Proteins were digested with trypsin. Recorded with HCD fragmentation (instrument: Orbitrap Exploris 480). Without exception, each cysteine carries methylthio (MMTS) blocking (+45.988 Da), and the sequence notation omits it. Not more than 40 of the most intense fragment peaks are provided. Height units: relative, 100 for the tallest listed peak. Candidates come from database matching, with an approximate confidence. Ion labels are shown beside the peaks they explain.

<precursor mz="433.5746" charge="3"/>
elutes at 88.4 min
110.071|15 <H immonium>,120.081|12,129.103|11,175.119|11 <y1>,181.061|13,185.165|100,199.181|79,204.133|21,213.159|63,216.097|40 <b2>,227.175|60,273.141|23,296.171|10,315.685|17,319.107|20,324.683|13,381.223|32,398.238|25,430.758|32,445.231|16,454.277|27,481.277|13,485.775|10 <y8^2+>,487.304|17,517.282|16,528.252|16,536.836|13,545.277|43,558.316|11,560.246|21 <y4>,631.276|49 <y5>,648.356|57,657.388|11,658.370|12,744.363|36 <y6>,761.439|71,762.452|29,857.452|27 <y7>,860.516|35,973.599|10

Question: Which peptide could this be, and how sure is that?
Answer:
1. SQLLLLACVHR (very high, 99%)

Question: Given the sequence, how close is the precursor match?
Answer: The error is +1.6 ppm relative to the theoretical m/z of 433.5739.

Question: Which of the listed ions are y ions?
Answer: y1, y4, y5, y6, y7 and y8.

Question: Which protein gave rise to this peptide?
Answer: Endoplasmic reticulum aminopeptidase 1 (Erap1, Q9JJ22), residues 718 to 728.